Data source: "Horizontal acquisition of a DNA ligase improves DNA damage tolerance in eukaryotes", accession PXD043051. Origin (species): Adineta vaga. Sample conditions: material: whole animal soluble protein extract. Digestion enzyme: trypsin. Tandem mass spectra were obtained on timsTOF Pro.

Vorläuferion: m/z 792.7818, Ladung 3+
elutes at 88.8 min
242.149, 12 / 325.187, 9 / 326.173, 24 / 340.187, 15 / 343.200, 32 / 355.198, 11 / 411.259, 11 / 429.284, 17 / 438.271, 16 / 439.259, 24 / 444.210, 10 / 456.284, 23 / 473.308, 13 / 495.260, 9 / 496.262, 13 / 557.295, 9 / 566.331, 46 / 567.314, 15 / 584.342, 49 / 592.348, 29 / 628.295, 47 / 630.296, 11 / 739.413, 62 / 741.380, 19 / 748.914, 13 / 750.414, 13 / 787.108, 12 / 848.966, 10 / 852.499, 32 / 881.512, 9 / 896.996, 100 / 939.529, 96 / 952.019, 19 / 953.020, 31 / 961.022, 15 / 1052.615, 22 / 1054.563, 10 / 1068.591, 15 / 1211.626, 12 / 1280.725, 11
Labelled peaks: {"y4+": 429.284, "y5+": 592.348, "y6+": 739.413, "y7+": 852.499, "y8+": 939.529, "y9+": 1052.615, "y11+": 1280.725, "y17++": 896.996, "y18++": 961.022, "b2+": 242.149, "b3+": 343.200, "b4+": 456.284, "b5+": 584.342, "b8+": 881.512, "b12+": 1211.626, "y18-H2O++": 952.019, "b3-H2O+": 325.187, "b3-NH3+": 326.173, "b4-H2O+": 438.271, "b4-NH3+": 439.259, "b5-H2O+": 566.331, "b5-NH3+": 567.314, "b7-H2O+": 750.414, "parent-NH3+++": 787.108, "int. PSLG": 355.198}
Peptide call: QLTLQPSLGSADLISIFYGKPK (prob. 0.99)
Monoisotopic mass: 2375.3100 Da
Precursor error: +5.7 ppm
Share of listed intensity explained: 75%
Bonds covered: 13 of 21
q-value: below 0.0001
Measured neutral mass: 2375.324 Da